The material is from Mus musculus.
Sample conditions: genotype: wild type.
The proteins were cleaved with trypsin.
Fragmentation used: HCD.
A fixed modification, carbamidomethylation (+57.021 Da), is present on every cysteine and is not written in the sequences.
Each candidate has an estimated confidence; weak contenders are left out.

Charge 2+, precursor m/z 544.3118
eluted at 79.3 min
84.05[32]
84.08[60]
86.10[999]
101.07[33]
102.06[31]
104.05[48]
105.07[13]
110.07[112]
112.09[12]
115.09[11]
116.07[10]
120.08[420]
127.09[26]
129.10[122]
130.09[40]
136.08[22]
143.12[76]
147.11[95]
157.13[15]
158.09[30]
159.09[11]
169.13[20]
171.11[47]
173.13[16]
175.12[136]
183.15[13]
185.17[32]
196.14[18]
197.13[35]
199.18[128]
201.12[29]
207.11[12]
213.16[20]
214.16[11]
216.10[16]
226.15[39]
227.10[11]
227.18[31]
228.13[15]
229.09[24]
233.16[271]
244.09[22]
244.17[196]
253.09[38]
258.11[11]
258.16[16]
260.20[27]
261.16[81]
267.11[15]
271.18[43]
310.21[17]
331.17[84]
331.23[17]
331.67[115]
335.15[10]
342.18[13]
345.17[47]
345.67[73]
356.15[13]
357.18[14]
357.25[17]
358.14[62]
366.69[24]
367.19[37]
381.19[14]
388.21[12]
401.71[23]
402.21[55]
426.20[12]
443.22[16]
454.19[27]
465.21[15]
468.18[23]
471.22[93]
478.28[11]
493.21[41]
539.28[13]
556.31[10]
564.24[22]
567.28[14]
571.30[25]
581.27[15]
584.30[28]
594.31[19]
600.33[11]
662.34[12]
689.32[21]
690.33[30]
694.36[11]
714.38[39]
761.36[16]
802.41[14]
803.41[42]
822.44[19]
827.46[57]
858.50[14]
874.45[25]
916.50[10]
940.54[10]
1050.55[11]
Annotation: 84.05 immonium E-18 | 84.08 immonium K-17 | 86.10 immonium L/I | 102.06 immonium E | 120.08 immonium F | 129.10 y1-18 | 130.09 y1-17 | 147.11 y1 | 199.18 internal-LL-28 | 216.10 internal-NE-28 | 226.15 y2-18 | 227.18 internal-LL | 228.13 internal-LN | 229.09 internal-NN | 233.16 a2 | 244.09 internal-NE | 244.17 y2 | 261.16 b2 | 342.18 internal-LNN | 357.25 y3 | 358.14 internal-NNE | 471.22 internal-LNNE | 600.33 y5 | 714.38 y6 | 827.46 y7 | 940.54 y8
Hits:
1) FLLNNEIPK	0.99
Error: +1.6 ppm
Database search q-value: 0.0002
Protein match: Caspase-8 (Casp8, O89110)
Species: Mus musculus
Measured neutral mass: 1086.609 Da